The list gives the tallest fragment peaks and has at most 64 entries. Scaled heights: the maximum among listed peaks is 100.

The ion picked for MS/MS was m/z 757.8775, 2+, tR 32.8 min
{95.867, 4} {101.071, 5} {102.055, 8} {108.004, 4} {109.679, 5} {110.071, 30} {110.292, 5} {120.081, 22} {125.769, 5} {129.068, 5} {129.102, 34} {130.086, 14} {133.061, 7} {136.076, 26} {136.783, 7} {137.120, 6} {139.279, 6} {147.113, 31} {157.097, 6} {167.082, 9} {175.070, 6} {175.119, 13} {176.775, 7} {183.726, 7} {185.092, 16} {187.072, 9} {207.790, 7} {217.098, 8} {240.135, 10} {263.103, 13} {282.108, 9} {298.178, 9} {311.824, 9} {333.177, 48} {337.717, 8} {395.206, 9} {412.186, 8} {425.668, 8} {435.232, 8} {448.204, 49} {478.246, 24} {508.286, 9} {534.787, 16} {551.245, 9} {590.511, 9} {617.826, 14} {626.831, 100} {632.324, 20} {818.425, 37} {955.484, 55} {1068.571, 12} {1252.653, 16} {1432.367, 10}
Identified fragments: {"102.055": "E immonium", "110.071": "H immonium", "120.081": "F immonium", "129.102": "y1-H2O", "130.086": "y1-NH3", "147.113": "y1", "157.097": "PS-CO internal", "167.082": "PS-H2O internal", "185.092": "PS internal", "187.072": "GE internal", "263.103": "b2", "298.178": "PSI internal", "333.177": "y3", "395.206": "HSVA internal", "435.232": "PSIH internal", "448.204": "y4", "478.246": "y9++", "534.787": "y10++", "617.826": "y12-H2O++", "626.831": "y12++", "632.324": "y6", "818.425": "y8", "955.484": "y9", "1068.571": "y10", "1252.653": "y12"}
Hits: {"FDPSIHSVALN[Deamidated]GEK": 0.99}
Mods: deamidation on N11; Chemical formula: C67H103N17O23; Theoretical neutral mass: 1513.7413 Da; Matched intensity: 73%; Bonds covered: 8 of 13

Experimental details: Sample origin: Prevotella intermedia ATCC 25611 = DSM 20706. Sample details: strain: ATCC 25611. Digest: trypsin. MS used: Orbitrap Fusion Lumos.